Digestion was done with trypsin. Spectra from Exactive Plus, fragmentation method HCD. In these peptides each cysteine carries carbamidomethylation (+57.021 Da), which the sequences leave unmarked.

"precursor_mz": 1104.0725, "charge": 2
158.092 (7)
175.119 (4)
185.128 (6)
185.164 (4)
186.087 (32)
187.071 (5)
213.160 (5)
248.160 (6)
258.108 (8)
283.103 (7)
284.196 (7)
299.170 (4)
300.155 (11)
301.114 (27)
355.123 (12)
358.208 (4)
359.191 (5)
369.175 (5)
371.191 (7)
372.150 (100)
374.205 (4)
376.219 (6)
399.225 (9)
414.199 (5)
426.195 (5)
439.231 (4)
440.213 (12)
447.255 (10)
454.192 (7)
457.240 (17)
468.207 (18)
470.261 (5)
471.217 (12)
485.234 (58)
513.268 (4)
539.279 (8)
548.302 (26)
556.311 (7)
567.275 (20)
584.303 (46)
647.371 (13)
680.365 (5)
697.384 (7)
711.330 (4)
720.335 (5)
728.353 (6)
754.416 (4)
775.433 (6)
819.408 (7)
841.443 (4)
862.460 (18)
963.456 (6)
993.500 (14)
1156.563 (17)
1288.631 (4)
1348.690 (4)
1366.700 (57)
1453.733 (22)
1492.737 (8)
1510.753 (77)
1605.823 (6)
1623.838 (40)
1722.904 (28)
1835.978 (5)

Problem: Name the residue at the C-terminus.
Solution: K, lysine.

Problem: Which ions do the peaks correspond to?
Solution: 248.16: y2 | 376.22: y3 | 447.26: y4 | 548.30: y5 | 647.37: y6 | 775.43: y7 | 862.46: y8 | 993.50: y9 | 1156.56: y10 | 1366.70: y12 | 1453.73: y13 | 1510.75: y14 | 1623.84: y15 | 1722.90: y16 | 1835.98: y17 | 186.09: b2 | 301.11: b3 | 372.15: b4 | 485.23: b5 | 584.30: b6 | 697.38: b7 | 841.44: b9 | 358.21: y3-H2O | 359.19: y3-NH3 | 1348.69: y12-H2O | 1492.74: y14-H2O | 1605.82: y15-H2O | 283.10: b3-H2O | 355.12: b4-NH3 | 468.21: b5-NH3 | 567.28: b6-NH3 | 680.37: b7-NH3 | 158.09: a2 | 457.24: a5 | 556.31: a6 | 185.13: internal AI | 185.16: internal IV-CO | 187.07: internal AD | 213.16: internal IV | 258.11: internal ADA | 284.20: internal AIV | 300.16: internal DAI | 371.19: internal ADAI | 374.21: internal PIY | 399.23: internal DAIV | 720.34: internal PIYMSQ

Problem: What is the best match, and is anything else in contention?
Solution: NADAIVIGSPIYMSQVTAQTK
P(correct): 99%
Could also be: -

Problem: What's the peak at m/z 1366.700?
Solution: The annotation at m/z 1366.700 is y12, which stands for the last 12 residues (PIYMSQVTAQTK), charge 1+.

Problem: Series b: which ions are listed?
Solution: b2, b3, b4, b5, b6, b7 and b9.